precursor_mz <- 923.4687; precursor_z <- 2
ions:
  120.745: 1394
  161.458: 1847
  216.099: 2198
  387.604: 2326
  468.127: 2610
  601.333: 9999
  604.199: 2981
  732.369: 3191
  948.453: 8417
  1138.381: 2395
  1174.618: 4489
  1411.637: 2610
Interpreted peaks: b2 (216.10); y5 (601.33); y6 (732.37); y8 (948.45); y10 (1174.62)
Candidate peptides:
1. NTLDDIILSEMPTQQK	probable
Chemical formula: C78H132N20O29S; Calculated mass: 1844.9190 Da; Precursor error: +2.1 ppm; Backbone bonds with an ion: 5 of 15; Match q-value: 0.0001; Source protein: Nesprin-1-like isoform X1 (LOC113497210, A0A7E5VVT2); Protein positions: 14219-14234; Neutral mass: 1844.923 Da; Residues whose order the peaks leave open: N1-T2, L3-I6, S9-E10, P12-K16

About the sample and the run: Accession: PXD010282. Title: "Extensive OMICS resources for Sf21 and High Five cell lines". Species in the dataset: Spodoptera frugiperda and Trichoplusia ni. The sample: strain: High Five; material: cells; extract: tryptic peptides, high pH reversed-phase prefractionated; method: MaxQuant Andromeda peak list, HCD FTMS. The peptides result from digestion with trypsin. Peaks come from MaxQuant's processed lists, in which most multiply charged fragments are given as 1+.